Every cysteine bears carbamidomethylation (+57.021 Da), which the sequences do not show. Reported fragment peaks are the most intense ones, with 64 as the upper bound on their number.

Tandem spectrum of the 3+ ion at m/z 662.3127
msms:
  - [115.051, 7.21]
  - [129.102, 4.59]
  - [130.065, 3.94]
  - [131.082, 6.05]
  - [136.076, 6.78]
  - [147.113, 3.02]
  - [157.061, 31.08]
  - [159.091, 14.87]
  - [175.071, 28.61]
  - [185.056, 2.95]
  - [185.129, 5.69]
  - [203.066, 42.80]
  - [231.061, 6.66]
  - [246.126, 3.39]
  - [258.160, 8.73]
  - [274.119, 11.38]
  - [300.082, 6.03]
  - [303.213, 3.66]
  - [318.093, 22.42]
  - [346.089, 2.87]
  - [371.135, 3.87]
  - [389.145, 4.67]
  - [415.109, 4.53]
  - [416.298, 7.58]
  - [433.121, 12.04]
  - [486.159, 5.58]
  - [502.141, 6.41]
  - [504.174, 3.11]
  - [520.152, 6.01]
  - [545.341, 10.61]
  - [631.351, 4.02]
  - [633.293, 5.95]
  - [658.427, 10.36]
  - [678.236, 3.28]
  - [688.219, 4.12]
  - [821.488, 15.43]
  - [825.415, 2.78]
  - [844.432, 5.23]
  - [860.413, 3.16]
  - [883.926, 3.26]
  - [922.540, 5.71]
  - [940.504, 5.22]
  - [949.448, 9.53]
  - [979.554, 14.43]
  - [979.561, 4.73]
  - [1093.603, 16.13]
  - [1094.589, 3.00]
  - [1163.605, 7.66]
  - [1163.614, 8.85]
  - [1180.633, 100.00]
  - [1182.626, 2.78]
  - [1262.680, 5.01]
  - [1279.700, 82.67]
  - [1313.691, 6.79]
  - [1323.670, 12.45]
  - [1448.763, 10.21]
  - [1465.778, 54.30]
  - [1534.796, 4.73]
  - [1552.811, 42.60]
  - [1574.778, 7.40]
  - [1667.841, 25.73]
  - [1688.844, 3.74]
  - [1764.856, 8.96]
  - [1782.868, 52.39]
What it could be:
1) SDDDSWVSNGTYLELRK - 0.99
Modified residues: none
Formula: C85H129N23O32
Error: -0.6 ppm
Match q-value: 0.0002
From protein: Oxysterol-binding protein-related protein 3 (OSBPL3, Q9H4L5)
Position in protein: 858-874
Assignments: 129.10 (y1-H2O), 136.08 (imm Y), 147.11 (y1), 159.09 (imm W), 175.07 (a2), 185.06 (b2-H2O), 203.07 (b2), 231.06 (int. DD), 246.13 (int. SW-CO), 274.12 (int. SW), 300.08 (b3-H2O), 303.21 (y2), 318.09 (b3), 346.09 (int. DDD), 371.14 (int. DSW-H2O), 389.15 (int. DSW), 415.11 (b4-H2O), 416.30 (y3), 433.12 (b4), 502.14 (b5-H2O), 504.17 (int. DDSW), 520.15 (b5), 545.34 (y4), 631.35 (y11-H2O++), 658.43 (y5), 688.22 (b6-H2O), 821.49 (y6), 825.42 (y14-H2O++), 922.54 (y7), 949.45 (y16++), 979.55 (y8), 1093.60 (y9), 1163.61 (y10-NH3), 1180.63 (y10), 1262.68 (y11-NH3), 1279.70 (y11), 1448.76 (y12-NH3), 1465.78 (y12), 1534.80 (y13-H2O), 1552.81 (y13), 1667.84 (y14), 1764.86 (y15-H2O), 1782.87 (y15)

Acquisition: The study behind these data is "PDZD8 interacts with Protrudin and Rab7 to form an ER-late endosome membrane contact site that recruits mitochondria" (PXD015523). Species sampled: Homo sapiens. Conditions of this sample: strain: HCT116; material: cells; treatment: DSP crosslinking; extract: immunoprecipitation, on-bead tryptic digest. Enzymatic digestion was performed using trypsin. Instrument of acquisition: Q Exactive Plus. The peak lists were processed by MaxQuant, which moves fragments of known charge to their 1+ m/z.